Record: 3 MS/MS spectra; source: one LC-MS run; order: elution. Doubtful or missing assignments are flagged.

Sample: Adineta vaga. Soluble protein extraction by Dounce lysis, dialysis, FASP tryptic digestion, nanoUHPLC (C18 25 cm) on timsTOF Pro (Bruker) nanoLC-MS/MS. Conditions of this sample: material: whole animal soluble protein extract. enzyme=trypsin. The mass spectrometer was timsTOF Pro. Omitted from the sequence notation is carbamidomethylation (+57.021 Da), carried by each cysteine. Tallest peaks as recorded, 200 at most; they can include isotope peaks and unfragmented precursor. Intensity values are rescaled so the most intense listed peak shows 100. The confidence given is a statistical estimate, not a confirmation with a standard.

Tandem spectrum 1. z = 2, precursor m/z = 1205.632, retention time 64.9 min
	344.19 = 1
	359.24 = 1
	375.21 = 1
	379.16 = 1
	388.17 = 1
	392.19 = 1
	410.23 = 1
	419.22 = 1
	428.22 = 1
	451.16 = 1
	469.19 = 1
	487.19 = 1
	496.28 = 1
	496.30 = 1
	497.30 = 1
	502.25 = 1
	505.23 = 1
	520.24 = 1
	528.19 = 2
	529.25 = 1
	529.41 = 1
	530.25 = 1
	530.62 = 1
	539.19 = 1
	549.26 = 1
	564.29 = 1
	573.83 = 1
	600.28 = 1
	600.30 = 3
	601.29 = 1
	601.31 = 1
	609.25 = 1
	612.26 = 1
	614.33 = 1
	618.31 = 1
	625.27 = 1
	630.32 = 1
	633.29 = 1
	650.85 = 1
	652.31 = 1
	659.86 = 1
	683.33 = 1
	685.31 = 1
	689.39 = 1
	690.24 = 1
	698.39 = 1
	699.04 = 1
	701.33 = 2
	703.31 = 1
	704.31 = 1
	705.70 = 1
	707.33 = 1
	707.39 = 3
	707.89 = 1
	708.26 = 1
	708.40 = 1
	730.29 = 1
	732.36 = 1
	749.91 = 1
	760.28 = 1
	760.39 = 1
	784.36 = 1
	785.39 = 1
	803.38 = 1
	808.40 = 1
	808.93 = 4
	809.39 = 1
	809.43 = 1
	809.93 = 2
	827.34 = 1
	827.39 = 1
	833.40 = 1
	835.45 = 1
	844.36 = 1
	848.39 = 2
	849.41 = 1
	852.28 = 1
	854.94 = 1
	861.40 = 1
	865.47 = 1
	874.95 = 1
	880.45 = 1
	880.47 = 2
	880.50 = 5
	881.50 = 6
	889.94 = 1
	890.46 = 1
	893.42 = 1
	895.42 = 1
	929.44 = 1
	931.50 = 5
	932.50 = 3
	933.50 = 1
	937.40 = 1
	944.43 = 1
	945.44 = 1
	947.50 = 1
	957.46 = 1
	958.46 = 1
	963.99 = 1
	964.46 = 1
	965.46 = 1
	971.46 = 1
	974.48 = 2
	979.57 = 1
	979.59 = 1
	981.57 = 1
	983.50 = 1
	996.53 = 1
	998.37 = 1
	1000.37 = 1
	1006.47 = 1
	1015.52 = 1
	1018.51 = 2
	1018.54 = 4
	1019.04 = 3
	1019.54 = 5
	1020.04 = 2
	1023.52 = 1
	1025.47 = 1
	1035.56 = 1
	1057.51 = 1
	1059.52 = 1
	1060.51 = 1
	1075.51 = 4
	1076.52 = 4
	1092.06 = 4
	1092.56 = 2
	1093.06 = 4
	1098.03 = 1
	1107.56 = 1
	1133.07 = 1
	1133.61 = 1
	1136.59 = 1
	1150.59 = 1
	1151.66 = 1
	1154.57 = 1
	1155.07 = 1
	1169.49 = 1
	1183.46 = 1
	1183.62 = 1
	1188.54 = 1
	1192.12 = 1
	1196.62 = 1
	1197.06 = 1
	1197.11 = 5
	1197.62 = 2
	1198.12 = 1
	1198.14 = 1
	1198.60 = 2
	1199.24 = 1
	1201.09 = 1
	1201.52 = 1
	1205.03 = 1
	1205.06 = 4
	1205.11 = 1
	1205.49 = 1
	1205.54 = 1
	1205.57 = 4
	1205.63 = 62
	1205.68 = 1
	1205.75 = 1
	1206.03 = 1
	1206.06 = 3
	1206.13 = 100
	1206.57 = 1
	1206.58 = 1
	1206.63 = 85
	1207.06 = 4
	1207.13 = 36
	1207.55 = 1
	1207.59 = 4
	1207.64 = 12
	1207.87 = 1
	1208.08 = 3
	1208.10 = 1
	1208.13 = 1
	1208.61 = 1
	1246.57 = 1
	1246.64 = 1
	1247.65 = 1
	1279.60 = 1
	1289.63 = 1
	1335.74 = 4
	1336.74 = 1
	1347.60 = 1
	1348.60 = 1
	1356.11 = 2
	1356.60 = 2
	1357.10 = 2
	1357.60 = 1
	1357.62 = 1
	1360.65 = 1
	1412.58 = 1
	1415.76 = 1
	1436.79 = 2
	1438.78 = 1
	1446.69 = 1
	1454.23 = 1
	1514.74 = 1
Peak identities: no assignments
Proposed peptide: no reliable match
Neutral mass: 2409.249 Da

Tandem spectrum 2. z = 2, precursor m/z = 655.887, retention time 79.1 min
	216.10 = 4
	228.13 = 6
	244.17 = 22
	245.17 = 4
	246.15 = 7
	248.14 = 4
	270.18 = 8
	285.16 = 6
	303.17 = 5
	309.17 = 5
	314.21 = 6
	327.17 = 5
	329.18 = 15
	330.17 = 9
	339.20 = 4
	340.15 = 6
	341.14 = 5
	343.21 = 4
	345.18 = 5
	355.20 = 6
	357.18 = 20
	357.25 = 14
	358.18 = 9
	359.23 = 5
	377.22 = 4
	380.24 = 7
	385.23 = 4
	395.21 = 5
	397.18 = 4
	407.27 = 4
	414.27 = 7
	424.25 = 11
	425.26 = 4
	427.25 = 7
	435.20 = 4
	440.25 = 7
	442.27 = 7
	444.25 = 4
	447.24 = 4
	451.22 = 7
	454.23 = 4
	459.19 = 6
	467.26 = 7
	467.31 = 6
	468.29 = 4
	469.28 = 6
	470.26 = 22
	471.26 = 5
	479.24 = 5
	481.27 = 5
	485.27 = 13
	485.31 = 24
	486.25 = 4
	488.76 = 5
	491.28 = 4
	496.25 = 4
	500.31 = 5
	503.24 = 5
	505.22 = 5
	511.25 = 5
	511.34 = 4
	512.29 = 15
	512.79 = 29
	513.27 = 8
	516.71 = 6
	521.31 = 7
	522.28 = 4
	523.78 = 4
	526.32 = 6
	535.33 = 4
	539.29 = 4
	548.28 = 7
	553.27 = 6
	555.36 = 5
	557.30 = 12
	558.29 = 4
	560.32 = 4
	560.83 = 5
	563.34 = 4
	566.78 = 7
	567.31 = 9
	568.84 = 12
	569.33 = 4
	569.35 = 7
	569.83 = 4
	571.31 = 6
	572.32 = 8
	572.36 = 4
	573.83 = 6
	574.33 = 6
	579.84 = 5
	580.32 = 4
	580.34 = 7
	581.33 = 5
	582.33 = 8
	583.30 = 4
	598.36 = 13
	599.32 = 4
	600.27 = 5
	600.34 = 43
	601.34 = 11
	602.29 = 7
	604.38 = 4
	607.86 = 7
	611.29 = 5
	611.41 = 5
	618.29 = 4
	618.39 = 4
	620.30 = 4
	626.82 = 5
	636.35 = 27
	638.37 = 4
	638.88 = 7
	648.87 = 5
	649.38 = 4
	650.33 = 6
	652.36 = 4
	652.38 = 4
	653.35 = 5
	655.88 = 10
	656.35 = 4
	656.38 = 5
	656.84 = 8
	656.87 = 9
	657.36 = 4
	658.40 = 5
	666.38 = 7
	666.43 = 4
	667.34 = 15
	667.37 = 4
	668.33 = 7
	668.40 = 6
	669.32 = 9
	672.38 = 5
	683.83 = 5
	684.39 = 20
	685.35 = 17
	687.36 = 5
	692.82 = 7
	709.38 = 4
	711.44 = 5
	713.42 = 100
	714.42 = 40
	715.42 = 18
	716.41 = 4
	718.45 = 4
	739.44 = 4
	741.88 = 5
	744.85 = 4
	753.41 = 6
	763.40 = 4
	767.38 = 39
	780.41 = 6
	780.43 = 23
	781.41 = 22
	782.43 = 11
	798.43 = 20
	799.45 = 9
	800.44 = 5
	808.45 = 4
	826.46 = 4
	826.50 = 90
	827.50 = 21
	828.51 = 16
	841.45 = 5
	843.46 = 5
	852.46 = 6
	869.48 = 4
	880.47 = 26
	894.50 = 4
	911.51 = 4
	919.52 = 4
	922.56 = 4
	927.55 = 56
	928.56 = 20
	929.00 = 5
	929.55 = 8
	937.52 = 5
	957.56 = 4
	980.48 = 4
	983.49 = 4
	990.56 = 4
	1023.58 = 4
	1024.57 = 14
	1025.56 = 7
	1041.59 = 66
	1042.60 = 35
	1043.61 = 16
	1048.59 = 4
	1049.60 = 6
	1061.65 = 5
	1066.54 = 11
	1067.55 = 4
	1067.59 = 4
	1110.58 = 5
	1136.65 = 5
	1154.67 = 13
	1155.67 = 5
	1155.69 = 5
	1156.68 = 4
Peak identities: no assignments
Proposed peptide: no peptide assigned
Neutral mass: 1309.759 Da

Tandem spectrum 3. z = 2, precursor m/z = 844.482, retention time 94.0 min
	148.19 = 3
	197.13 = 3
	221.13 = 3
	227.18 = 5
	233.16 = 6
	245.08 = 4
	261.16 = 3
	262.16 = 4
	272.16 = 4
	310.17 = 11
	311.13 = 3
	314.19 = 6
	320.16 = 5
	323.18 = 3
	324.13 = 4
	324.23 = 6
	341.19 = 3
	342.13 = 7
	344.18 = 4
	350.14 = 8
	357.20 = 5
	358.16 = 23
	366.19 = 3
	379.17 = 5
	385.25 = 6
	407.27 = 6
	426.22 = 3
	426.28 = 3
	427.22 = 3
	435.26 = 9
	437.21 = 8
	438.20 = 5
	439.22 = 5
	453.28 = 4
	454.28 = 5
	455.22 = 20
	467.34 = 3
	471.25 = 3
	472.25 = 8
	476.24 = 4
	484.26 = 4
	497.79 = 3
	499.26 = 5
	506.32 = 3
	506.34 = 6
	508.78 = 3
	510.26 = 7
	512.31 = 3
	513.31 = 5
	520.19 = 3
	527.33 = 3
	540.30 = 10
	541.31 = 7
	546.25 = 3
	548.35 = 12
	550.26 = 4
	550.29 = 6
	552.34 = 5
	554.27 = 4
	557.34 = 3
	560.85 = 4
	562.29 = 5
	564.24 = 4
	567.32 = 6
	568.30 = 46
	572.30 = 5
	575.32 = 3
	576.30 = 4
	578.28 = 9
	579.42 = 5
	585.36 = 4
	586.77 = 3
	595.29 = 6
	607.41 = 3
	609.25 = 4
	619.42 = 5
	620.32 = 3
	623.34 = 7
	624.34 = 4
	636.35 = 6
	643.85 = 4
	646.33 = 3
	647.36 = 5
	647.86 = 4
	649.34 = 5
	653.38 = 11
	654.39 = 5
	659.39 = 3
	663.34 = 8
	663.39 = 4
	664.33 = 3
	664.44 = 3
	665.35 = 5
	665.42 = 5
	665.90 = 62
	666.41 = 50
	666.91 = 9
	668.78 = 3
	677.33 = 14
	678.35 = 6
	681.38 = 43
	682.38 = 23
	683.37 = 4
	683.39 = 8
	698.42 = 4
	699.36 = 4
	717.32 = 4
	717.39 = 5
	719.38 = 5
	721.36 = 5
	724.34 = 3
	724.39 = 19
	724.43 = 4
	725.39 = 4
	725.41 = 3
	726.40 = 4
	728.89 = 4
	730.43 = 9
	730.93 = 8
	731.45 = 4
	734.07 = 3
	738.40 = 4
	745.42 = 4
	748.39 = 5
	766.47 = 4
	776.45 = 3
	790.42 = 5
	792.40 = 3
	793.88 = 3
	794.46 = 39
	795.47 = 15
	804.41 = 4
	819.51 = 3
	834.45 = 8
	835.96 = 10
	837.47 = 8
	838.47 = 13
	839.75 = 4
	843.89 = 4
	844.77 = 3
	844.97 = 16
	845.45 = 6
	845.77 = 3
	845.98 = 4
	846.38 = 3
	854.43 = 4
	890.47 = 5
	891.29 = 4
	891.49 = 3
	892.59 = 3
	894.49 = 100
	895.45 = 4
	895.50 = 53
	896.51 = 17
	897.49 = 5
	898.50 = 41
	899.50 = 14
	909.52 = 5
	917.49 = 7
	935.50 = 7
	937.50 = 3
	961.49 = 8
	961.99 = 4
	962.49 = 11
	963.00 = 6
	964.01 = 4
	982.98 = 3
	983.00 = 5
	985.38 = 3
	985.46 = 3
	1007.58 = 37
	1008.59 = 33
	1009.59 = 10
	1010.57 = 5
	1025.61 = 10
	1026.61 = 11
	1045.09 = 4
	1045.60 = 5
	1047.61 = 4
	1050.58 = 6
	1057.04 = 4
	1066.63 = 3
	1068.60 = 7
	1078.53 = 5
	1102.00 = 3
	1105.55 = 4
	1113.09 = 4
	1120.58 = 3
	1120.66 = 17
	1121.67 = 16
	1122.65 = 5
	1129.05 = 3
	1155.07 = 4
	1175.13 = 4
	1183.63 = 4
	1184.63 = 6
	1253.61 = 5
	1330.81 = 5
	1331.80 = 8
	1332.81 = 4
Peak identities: no assignments
Proposed peptide: no reliable match
Neutral mass: 1686.949 Da